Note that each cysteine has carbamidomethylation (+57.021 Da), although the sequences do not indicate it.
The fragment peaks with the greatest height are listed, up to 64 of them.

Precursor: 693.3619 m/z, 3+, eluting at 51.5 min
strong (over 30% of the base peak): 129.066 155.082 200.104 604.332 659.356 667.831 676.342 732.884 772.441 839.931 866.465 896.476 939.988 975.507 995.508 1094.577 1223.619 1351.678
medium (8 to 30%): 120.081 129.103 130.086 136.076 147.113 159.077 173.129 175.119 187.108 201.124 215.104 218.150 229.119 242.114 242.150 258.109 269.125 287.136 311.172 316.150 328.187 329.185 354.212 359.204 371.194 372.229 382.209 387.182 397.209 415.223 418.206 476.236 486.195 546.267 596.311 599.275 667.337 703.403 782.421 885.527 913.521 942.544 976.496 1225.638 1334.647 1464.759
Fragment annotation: 129.066 b2; 129.103 y1-H2O; 130.086 y1-NH3; 136.076 immonium Y; 147.113 y1; 159.077 int(AS); 187.108 int(DV-CO); 200.104 b3; 201.124 y2-NH3; 215.104 int(DV); 218.150 y2; 229.119 int(LD); 242.150 int(IQ); 258.109 int(QE); 269.125 b4-H2O; 287.136 b4; 316.150 int(SLD); 328.187 int(LDV); 329.185 y3-H2O; 371.194 int(IQE); 382.209 b5-H2O; 415.223 int(SLDV); 476.236 y4; 596.311 b7-H2O; 604.332 y5; 667.337 y11-H2O^2; 667.831 y11-NH3^2; 676.342 y11^2; 703.403 y6; 732.884 y12^2; 782.421 y13^2; 839.931 y14^2; 866.465 y7; 896.476 y15^2; 939.988 y16^2; 975.507 y17^2; 995.508 y8; 1094.577 y9; 1223.619 y10; 1334.647 y11-NH3; 1351.678 y11; 1464.759 y12
Assignment: GAASLDVIQEVEYVKEEAK, 99%
Chemical formula: C91H148N22O33 | Calculated monoisotopic mass: 2077.0579 Da | Precursor mass error: +2.9 ppm | From protein: Probable ATP-dependent RNA helicase DDX41 (DDX41, Q9UJV9) | Protein positions: 402-420 | Stretches of unproven order: G1-A2

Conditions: The sample comes from Homo sapiens. Fragmented using HCD.